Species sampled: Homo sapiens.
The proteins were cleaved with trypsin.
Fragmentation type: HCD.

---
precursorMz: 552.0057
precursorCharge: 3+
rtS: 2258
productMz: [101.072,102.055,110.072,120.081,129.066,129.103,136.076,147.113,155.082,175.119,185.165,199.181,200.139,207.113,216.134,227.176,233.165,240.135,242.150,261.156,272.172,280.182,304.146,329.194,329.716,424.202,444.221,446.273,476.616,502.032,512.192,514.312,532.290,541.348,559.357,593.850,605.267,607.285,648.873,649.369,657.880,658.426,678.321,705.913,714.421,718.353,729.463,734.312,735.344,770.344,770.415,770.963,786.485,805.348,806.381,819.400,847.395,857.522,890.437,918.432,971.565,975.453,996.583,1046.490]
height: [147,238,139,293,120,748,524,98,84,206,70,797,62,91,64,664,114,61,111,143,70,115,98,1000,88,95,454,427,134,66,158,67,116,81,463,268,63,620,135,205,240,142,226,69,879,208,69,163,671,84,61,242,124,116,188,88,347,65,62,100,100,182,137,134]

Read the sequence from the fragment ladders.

Since the precursor at m/z 552.0057 has charge 3+, its neutral mass is 1652.995 Da.

y series from the C-terminal end, starting value H2O + H+ (19.018):
y1 147.113: +128.095 = K
y 261.156: +114.043 = maybe N, or G + G
y 446.273: +185.117 = maybe G + K; order not shown
y 559.357: +113.084 = L/I
y 658.426: +99.069 = V
y 729.463: +71.037 = A
y 786.485: +57.022 = G
y 857.522: +71.037 = A
y 971.565: +114.043 = N
How far from the last y ion to MH+? 682.44 = a gap that this step does not resolve

Here is the b series, read from the N-terminus and starting from a proton (1.007):
b2 227.176: +226.169 = maybe L/I + L/I
b 996.583: +769.407 = a gap that this step does not resolve

The complement of y 971.565 lies 456.27 from b 227.176: a gap that this step does not resolve

So far the sequence reads [gap 226.169][gap 456.27]NAGAVL[gap 185.117][gap 114.043]K, with masses in place of the unread parts. Read L as L or I.

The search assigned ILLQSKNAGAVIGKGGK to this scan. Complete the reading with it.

226.169: IL, 226.168 by calculation
456.27: LQSK, 456.270 by calculation
185.117: GK, 185.116 by calculation
114.043: GG, 114.043 by calculation
Whole peptide: calculated 1652.994 Da, measured 1652.995.

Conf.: 0.99
Labelled peaks: y1 at 147.113, y3 at 261.156, y5 at 446.273, y6 at 559.357, y6++ at 280.182, y7 at 658.426, y7++ at 329.716, y8 at 729.463, y9 at 786.485, y10 at 857.522, y11 at 971.565, y13++ at 593.850, y14++ at 657.880, y15++ at 714.421, y15+++ at 476.616, y16++ at 770.963, y16+++ at 514.312, b2 at 227.176, b10 at 996.583, y1-H2O at 129.103, y14-H2O++ at 648.873, y14-NH3++ at 649.369, y15-NH3++ at 705.913, a2 at 199.181, Q immonium at 101.072